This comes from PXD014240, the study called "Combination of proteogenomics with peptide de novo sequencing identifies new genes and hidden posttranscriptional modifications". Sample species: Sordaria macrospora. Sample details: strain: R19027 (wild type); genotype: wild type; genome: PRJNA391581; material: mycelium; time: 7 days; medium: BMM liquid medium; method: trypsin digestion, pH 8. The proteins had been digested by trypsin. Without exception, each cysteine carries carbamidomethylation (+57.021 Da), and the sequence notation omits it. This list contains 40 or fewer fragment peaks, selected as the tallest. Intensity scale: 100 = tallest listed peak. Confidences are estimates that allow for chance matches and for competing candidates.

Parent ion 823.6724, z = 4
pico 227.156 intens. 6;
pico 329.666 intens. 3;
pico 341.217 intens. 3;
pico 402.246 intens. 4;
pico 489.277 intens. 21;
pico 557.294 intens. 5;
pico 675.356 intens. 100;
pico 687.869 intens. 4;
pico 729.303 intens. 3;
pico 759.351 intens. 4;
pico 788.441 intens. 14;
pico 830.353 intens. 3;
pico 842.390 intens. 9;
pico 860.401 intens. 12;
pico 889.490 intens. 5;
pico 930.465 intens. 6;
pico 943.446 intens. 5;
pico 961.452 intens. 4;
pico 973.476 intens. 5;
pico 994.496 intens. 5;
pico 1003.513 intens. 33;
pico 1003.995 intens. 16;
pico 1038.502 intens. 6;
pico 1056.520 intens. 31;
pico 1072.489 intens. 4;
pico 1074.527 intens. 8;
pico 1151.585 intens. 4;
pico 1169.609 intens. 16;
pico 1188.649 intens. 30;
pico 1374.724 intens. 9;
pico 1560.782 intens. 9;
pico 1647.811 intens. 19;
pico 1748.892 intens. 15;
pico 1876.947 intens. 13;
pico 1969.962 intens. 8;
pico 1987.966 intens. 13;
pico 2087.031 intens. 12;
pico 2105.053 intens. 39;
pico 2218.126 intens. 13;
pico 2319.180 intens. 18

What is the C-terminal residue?
Arginine [R].

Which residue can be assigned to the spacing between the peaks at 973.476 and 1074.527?
The observed gap, 101.051, agrees with the residue mass of threonine (T), 101.048.

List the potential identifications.
LINDTSDTLTLVEQTSWWGKNTIWSQVR
Estimated probability: 99%

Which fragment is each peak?
329.67 y5-NH3(2+), 341.22 b3, 402.25 y3, 489.28 y4, 557.29 b5, 675.36 y5, 687.87 y11(2+), 759.35 b7, 788.44 y6, 842.39 b8-H2O, 860.40 b8, 889.49 y7, 930.47 y15-NH3(2+), 973.48 b9, 994.50 y16-H2O(2+), 1056.52 b10-H2O, 1074.53 b10, 1151.59 y19-NH3(2+), 1169.61 b11-H2O, 1188.65 y10, 1374.72 y11, 1560.78 y12, 1647.81 y13, 1748.89 y14, 1876.95 y15, 1987.97 y16-H2O, 2105.05 y17, 2218.13 y18, 2319.18 y19